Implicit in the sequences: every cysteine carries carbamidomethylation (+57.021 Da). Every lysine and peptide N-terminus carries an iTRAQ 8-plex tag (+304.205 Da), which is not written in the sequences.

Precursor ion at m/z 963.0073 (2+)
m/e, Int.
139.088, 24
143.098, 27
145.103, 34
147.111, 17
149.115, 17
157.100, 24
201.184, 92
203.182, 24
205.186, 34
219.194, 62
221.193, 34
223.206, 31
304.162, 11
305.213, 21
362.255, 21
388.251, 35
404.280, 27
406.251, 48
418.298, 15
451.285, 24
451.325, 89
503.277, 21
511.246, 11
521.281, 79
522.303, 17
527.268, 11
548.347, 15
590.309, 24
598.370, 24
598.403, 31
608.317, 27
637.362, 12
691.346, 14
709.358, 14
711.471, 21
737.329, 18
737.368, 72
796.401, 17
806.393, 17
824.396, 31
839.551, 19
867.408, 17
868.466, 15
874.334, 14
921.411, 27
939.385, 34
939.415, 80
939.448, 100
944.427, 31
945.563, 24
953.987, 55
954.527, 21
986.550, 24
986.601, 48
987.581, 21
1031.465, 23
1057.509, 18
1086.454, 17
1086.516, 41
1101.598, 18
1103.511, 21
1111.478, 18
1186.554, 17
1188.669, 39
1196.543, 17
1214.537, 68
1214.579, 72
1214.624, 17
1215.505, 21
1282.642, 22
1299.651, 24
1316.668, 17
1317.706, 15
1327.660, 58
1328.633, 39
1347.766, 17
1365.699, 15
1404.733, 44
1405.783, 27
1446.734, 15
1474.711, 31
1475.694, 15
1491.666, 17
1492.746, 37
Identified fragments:
m/z 451.325: y(1) +K
m/z 711.471: y(3) +LF
m/z 986.601: y(5) +FQ
m/z 1188.669: y(7) +SD
m/z 1317.706: y(8) +E
m/z 1404.733: y(9) +S
m/z 521.281: b(2) +TD
m/z 608.317: b(3) +S
m/z 737.368: b(4) +E
m/z 824.396: b(5) +S
m/z 939.415: b(6) +D
m/z 1214.537: b(8) +FQ
m/z 1474.711: b(10) +LF
m/z 503.277: b(2)-H2O
m/z 590.309: b(3)-H2O
m/z 806.393: b(5)-H2O
m/z 921.411: b(6)-H2O
m/z 1196.543: b(8)-H2O
m/z 796.401: a(5)
m/z 1186.554: a(8)
m/z 953.987: precursor-H2O^2+
m/z 305.213: whole tag
Proposed sequence: TDSESDFQLFK
Match confidence: high, 99%
Modified residues: only the fixed ones
Elemental formula: C72[13C]14H133N19[15N]2O28
Theoretical neutral mass: 1924.0039 Da
Mass error: -2.0 ppm
Explained intensity: 34%
Protein: AMP deaminase (SIN3B, A0ABI7ZUY6)
Protein positions: 283-293
Precursor neutral mass: 1924.000 Da

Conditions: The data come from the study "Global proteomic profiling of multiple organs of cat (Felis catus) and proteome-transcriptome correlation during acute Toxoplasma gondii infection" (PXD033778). The biological source of the sample is Felis catus. Conditions of this sample: time: 7 days post-infection. The digest was prepared with trypsin. Data were collected on TripleTOF 5600.